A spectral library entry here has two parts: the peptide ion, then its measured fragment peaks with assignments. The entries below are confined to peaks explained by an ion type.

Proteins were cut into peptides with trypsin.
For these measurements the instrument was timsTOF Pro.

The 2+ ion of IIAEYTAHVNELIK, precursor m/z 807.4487
1613.886: 999 (precursor) / 694.363: 248 (y12^2) /
852.492: 149 (y7) / 751.405: 148 (y13^2 iso1) /
923.528: 139 (y8) / 1024.574: 131 (y9) /
750.902: 121 (y13^2) / 658.845: 118 (y11^2) /
715.431: 115 (y6) / 616.365: 113 (y5) /
621.309: 71 (b11^2) / 1241.616: 71 (b11) /
1187.639: 67 (y10) / 1387.721: 64 (y12) /
427.253: 59 (b4) / 673.356: 42 (b6-H2O) /
1317.687: 34 (y11 iso1) / 298.211: 33 (b3) /
1316.695: 30 (y11) / 590.312: 24 (b5) /
798.941: 23 (precursor-NH3^2) / 762.405: 22 (b7) /
227.172: 21 (b2) / 899.460: 18 (b8) /
685.859: 16 (y12-NH3^2) / 562.325: 16 (a5) /
998.531: 15 (b9) / 650.341: 15 (y11-NH3^2) /
1354.704: 15 (b12) / 691.371: 14 (b6) /
1112.577: 14 (b10) / 834.467: 14 (y7-H2O) /
1298.676: 14 (y11-H2O)
Probability: 0.99